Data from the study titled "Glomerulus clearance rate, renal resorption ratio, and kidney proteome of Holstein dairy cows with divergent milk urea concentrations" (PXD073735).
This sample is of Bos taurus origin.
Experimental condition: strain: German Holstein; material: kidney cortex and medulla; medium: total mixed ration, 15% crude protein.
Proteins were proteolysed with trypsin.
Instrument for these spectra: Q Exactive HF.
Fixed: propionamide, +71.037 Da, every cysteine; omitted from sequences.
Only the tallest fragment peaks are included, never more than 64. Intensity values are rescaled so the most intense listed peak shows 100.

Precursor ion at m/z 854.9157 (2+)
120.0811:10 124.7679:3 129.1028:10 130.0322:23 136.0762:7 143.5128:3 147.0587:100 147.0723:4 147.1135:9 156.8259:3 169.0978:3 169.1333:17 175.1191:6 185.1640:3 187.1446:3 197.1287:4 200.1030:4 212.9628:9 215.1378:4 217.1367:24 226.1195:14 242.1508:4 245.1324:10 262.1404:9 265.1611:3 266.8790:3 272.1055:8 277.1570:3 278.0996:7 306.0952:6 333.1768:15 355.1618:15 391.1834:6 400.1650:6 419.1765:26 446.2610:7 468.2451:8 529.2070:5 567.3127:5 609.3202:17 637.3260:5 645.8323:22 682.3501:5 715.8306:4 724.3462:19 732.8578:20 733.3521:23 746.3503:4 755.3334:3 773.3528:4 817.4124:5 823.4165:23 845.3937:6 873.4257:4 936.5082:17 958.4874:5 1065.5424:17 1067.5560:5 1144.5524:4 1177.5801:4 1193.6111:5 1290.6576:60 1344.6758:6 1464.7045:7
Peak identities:
y1: 147.1135
y2: 262.1404
y3: 333.1768
y4: 446.2610
y5: 609.3202
y6: 724.3462
y7: 823.4165
y8: 936.5082
y9: 1065.5424
y10: 1193.6111
y11: 1290.6576
y11++: 645.8323
y12: 1464.7045
y12++: 732.8578
b2: 245.1324
b3: 419.1765
y1-H2O: 129.1028
y11-NH3++: 637.3260
b6-H2O: 755.3334
a2: 217.1367
a3: 391.1834
int. PQ: 226.1195
int. CP: 272.1055
int. YI: 277.1570
int. MC-CO: 278.0996
int. MC: 306.0952
int. PQE: 355.1618
int. CPQ: 400.1650
int. PQEI: 468.2451
int. CPQE: 529.2070
int. PQEIV: 567.3127
immonium Y: 136.0762
Likeliest peptide: LMCPQEIVDYIADK, very strong, 99%
Mods: only the fixed ones
Formula: C75H121N17O24S2
Backbone bonds with an ion: 12 of 13
Order not shown by the fragments: L1-M2